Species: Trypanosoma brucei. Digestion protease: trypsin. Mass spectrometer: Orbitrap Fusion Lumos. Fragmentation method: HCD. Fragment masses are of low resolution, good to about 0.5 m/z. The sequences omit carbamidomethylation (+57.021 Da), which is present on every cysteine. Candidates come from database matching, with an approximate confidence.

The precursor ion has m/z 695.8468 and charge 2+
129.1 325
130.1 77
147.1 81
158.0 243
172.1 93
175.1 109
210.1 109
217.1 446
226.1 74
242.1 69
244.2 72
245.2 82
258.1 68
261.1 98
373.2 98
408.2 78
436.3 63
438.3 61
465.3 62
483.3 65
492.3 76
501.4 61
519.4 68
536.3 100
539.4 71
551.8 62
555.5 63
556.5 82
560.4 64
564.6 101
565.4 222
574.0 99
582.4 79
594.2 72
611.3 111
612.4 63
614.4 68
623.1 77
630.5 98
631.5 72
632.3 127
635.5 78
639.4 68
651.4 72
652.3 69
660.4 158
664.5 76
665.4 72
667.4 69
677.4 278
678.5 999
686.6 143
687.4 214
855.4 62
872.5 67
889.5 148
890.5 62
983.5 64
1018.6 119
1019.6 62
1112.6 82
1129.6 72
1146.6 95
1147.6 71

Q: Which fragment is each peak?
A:
m/z 147.1: y1+
m/z 261.1: y2+
m/z 408.2: y3+
m/z 536.3: y4+
m/z 651.4: y5+
m/z 889.5: y7+
m/z 1018.6: y8+
m/z 1146.6: y9+
m/z 574.0: y9++
m/z 630.5: y10++
m/z 245.2: b2+
m/z 373.2: b3+
m/z 639.4: b5+
m/z 855.4: b7+
m/z 983.5: b8+
m/z 129.1: y1-H2O+
m/z 244.2: y2-NH3+
m/z 519.4: y4-NH3+
m/z 872.5: y7-NH3+
m/z 1129.6: y9-NH3+
m/z 1112.6: b9-H2O+
m/z 217.1: a2+
m/z 611.3: a5+
m/z 890.5: y7+ 13C
m/z 1019.6: y8+ 13C
m/z 1147.6: y9+ 13C

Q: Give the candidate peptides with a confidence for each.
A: MIQEHTDKFNK (very high, 99%)